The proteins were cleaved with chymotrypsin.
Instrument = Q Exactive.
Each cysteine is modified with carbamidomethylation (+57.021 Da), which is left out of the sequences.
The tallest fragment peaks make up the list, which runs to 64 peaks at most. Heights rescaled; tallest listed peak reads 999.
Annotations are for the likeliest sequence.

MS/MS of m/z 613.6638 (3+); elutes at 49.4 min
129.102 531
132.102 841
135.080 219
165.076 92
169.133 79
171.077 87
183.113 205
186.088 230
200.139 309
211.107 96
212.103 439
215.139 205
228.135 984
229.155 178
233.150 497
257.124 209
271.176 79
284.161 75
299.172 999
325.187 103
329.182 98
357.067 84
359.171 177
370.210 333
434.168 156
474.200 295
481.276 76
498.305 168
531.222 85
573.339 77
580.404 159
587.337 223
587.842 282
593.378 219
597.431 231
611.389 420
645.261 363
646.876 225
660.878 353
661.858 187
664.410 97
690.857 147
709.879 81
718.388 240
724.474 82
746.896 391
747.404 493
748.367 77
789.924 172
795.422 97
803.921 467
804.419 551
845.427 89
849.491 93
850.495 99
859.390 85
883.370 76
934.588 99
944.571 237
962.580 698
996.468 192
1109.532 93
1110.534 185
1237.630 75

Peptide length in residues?
17 residues.

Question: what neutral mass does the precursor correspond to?
Using (m/z − 1.00728) × 3, the mass is 1837.970 Da.

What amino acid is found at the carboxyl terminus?
Leucine or isoleucine, L/I.

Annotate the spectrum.
132.102 y1 +L | 233.150 y2 +T | 228.135 b2 +IN | 299.172 b3 +A | 370.210 b4 +A | 498.305 b5 +K | 611.389 b6 +I | 724.474 b7 +I | 962.580 b9 +TH | 587.337 b11++ +PN | 660.878 b12++ +F | 718.388 b13++ +N[Deamidated] | 746.896 b14++ +G | 803.921 b15++ +N | 215.139 y2-H2O | 329.182 y3-H2O | 859.390 y8-H2O | 211.107 b2-NH3 | 481.276 b5-NH3 | 593.378 b6-H2O | 944.571 b9-H2O | 709.879 b13-NH3++ | 200.139 a2 | 271.176 a3 | 934.588 a9 | 186.088 int NA | 212.103 int PN | 257.124 int NAA | 359.171 int PNF | 434.168 int NFN[Deamidated]G | 474.200 int PNFN[Deamidated] | 531.222 int PNFN[Deamidated]G | 645.261 int PNFN[Deamidated]GN | 587.842 b11++ isotope | 747.404 b14++ isotope | 804.419 b15++ isotope

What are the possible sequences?
- INAAKIITHPNFN[Deamidated]GNTL	0.95

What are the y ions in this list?
y1 and y2.

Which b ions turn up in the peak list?
b2, b3, b4, b5, b6, b7, b9, b11, b12, b13, b14 and b15.